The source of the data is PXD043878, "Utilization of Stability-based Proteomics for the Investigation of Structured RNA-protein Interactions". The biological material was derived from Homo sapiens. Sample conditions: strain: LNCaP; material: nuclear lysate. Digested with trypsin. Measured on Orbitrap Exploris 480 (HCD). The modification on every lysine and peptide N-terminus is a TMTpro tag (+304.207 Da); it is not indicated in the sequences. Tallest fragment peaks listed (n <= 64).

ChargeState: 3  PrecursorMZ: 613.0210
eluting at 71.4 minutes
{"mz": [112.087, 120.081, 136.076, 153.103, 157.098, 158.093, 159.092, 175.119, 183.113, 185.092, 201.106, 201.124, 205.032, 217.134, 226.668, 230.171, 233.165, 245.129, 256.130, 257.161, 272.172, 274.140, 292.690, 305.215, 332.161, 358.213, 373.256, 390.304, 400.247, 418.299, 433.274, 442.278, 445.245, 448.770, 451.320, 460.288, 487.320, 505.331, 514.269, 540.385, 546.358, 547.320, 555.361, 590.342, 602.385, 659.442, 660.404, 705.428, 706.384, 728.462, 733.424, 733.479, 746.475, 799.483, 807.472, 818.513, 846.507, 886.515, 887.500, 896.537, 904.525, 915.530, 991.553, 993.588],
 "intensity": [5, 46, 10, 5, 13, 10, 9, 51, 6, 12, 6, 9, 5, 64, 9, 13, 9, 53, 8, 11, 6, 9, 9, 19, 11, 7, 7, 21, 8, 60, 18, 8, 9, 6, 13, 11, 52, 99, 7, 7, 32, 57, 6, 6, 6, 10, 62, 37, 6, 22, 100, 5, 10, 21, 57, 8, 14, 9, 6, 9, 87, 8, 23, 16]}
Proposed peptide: ISPMLSPFISSVVR (confidence 0.99)
PTMs: only the fixed ones | Calculated mass: 1836.0504 Da | Explained intensity: 79% | Backbone bonds with an ion: 12 of 13 | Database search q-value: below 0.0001 | Protein: BRISC and BRCA1-A complex member 2 (BABAM2, Q9NXR7) | Measured neutral mass: 1836.041 Da
Peak annotations: {"y1": 175.119, "y3": 373.256, "y4": 460.288, "y5": 547.320, "y6": 660.404, "y7": 807.472, "y8": 904.525, "y9": 991.553, "b1": 418.299, "b2": 505.331, "b3": 602.385, "b4": 733.424, "b5": 846.507, "y1-NH3": 158.093, "y2-NH3": 257.161, "y4-H2O": 442.278, "y8-H2O": 886.515, "y8-NH3": 887.500, "b2-H2O": 487.320, "b6-H2O": 915.530, "a1": 390.304, "a4": 705.428, "a5": 818.513, "internal-SP-CO": 157.098, "internal-LS-H2O": 183.113, "internal-SP": 185.092, "internal-LS": 201.124, "internal-PF-CO": 217.134, "internal-PF": 245.129, "internal-SSV-H2O": 256.130, "internal-SSV": 274.140, "internal-MLS": 332.161, "internal-PFI": 358.213, "internal-LSPF": 445.245, "R-NH3 immonium": 112.087, "F immonium": 120.081, "whole tag": 305.215}